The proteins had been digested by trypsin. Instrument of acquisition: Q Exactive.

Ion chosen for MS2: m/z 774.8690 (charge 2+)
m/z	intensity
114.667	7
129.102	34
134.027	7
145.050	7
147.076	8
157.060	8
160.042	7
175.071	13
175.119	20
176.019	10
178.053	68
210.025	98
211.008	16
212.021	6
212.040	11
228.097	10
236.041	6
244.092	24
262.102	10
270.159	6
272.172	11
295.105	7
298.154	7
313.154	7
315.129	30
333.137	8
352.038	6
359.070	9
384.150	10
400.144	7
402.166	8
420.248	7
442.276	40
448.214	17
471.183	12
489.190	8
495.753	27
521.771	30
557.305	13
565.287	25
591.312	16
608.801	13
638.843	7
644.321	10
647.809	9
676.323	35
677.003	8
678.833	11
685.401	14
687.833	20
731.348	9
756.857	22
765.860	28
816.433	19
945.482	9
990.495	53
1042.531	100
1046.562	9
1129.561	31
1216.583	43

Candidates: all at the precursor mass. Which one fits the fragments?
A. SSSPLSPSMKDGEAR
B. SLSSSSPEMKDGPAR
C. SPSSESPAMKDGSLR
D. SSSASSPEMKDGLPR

It is D, SSSASSPEMKDGLPR.

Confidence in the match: confident
Ion assignments: 147.08 -> a2+; 157.06 -> b2-H2O+; 175.07 -> b2+; 175.12 -> y1+; 244.09 -> b3-H2O+; 262.10 -> b3+; 272.17 -> y2+; 315.13 -> b4-H2O+; 333.14 -> b4+; 402.17 -> b5-H2O+; 442.28 -> y4+; 489.19 -> b6-H2O+; 521.77 -> y9++; 557.31 -> y5+; 565.29 -> y10++; 608.80 -> y11++; 644.32 -> y12++; 678.83 -> y13-H2O++; 685.40 -> y6+; 687.83 -> y13++; 731.35 -> y14++; 765.86 -> precursor-H2O++; 816.43 -> y7+; 945.48 -> y8+; 1042.53 -> y9+; 1129.56 -> y10+; 1216.58 -> y11+